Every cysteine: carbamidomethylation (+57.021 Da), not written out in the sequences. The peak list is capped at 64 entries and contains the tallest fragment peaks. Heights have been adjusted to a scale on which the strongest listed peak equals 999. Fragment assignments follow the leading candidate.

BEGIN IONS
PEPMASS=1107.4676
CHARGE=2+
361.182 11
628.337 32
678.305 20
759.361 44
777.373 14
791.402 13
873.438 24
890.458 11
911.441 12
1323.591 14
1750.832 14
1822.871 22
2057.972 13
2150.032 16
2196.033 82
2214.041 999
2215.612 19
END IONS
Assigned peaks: no ion series assigned
Suggested sequence: GM[+15.9949]EFVFGTTFVCNNM[+15.9949]DNAK (60%)

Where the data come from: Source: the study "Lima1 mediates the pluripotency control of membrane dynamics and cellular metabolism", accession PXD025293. The sample is from Mus musculus. The sample: treatment: proximity-dependent biotinylation of Lima1 interactors; extract: anti-biotin antibody enrichment of biotinylated peptides. The peptides come from proteins digested with trypsin. Instrument of acquisition: timsTOF Pro. Fragment peaks have been charge-reduced to 1+ wherever their charge could be determined.